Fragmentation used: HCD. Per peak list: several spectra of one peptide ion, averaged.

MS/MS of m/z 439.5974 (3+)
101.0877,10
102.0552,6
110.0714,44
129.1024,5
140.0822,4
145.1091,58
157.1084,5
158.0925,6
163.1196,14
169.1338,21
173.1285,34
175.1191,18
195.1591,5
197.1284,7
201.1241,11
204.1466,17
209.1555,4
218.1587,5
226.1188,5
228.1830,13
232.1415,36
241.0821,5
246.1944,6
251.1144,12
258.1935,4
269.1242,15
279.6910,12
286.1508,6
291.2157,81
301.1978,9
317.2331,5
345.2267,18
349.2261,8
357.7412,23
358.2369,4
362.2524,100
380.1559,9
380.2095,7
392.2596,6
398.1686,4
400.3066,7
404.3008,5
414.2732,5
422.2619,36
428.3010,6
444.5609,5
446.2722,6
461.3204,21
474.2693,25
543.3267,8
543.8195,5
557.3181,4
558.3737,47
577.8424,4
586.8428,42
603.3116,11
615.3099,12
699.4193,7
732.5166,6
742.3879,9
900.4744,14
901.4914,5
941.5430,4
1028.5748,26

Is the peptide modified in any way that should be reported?
Yes, modified as follows: an iTRAQ 4-plex tag on the N-terminus and an iTRAQ 4-plex tag on K9.

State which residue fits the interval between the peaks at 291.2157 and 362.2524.
The observed gap, 71.0367, agrees with the residue mass of alanine (A), 71.0371.

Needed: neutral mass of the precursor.
The m/z less the proton mass (1.00728), all multiplied by 3, is 1315.770 Da.

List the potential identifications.
[iTRAQ4plex]-SIEERPVAK[iTRAQ4plex]
Chance of being right: 0.99

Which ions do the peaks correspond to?
m/z 362.2524: y2
m/z 291.2157: y1
m/z 145.1091: tag ion
m/z 558.3737: y4
m/z 232.1415: b1
m/z 422.2619: y6²⁺
m/z 474.2693: b3
m/z 357.7412: y5²⁺
m/z 461.3204: y3
m/z 169.1338: int. PV-CO
m/z 345.2267: b2
m/z 204.1466: a1
m/z 279.6910: y4²⁺
m/z 603.3116: b4
m/z 742.3879: b5-NH3
m/z 349.2261: y5-NH3²⁺
m/z 543.3267: y8²⁺
m/z 380.2095: b5²⁺
m/z 197.1284: int. PV
m/z 102.0552: E immonium
m/z 286.1508: int. ER
m/z 446.2722: a3
m/z 317.2331: a2
m/z 543.8195: y8²⁺+i
m/z 358.2369: y5²⁺+i

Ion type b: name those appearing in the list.
b1, b2, b3, b4 and b5.

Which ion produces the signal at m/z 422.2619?
For m/z 422.2619, the assignment is y6²⁺: the last 6 residues (ERPVAK), charge 2+.